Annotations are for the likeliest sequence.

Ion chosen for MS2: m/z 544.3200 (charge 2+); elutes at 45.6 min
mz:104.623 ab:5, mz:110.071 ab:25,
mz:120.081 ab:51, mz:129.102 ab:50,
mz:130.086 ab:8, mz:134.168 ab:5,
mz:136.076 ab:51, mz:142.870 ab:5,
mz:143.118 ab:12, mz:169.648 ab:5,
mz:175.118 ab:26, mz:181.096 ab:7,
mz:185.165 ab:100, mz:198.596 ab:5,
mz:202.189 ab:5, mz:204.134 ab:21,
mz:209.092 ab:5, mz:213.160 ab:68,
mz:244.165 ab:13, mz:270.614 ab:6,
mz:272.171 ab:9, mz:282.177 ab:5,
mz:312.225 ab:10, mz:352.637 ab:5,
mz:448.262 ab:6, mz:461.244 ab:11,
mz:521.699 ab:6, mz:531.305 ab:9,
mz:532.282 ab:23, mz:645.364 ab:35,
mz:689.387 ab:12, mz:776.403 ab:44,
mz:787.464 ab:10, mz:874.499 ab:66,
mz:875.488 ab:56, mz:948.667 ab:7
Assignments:
185.165  a2+
213.160  b2+
776.403  y7+
645.364  y6+
175.118  y1+
532.282  y5+
461.244  y4+
312.225  b3+
Putative peptide: VLVMLAAQSR
Assignment confidence: 0.99
Modifications: none | Molecular formula: C47H86N14O13S | Theoretical neutral mass: 1086.6219 Da | Share of listed intensity explained: 40% | Bonds covered: 6 of 9 | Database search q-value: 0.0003 | Protein match: FAST kinase domain-containing protein 4 (TBRG4, Q969Z0) | Organism: Homo sapiens | Measured neutral mass: 1086.625 Da

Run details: The sample material stems from Homo sapiens. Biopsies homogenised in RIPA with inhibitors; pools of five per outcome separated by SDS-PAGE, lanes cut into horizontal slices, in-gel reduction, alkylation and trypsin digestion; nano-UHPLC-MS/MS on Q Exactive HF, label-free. Experimental condition: run type: fraction series; material: kidney cortex biopsy, pooled; fraction: gel slice 12. Digestion protease: trypsin. The instrument was Q Exactive HF.